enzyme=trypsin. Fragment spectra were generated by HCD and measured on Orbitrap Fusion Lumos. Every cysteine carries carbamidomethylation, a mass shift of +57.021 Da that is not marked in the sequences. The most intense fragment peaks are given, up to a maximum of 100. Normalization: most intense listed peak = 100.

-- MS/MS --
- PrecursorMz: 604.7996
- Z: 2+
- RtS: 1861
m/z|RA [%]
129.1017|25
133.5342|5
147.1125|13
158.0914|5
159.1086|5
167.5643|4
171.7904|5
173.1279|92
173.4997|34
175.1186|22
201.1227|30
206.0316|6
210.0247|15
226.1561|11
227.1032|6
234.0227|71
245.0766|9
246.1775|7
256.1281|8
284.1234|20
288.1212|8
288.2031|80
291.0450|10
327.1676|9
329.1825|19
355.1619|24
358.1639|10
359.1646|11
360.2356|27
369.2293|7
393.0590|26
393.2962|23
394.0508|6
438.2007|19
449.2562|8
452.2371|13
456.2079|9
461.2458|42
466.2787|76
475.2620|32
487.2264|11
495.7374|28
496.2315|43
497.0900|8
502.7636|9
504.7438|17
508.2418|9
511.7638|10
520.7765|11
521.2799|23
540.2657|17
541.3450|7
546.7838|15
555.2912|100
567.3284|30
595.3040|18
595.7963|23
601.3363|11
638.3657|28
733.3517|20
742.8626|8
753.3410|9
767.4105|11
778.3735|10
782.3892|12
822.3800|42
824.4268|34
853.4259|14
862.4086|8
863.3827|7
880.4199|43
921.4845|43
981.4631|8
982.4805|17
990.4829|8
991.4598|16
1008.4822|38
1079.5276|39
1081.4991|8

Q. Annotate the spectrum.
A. {"y1": 175.1186, "y3": 369.2293, "y4": 466.2787, "y5": 567.3284, "y6": 638.3657, "y7": 767.4105, "y8": 824.4268, "y9": 921.4845, "y9++": 461.2458, "y10++": 511.7638, "b3": 288.1212, "y1-NH3": 158.0914, "y4-NH3": 449.2562, "y9-H2O++": 452.2371, "y10-H2O++": 502.7636, "precursor-H2O++": 595.7963, "internal PGE": 284.1234, "internal PGEA": 355.1619, "internal PGEAT": 456.2079}

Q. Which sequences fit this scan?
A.
  ADTPGEATPPPR: 0.99

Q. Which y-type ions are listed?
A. y1, y3, y4, y5, y6, y7, y8, y9 and y10.

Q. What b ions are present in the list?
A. b3.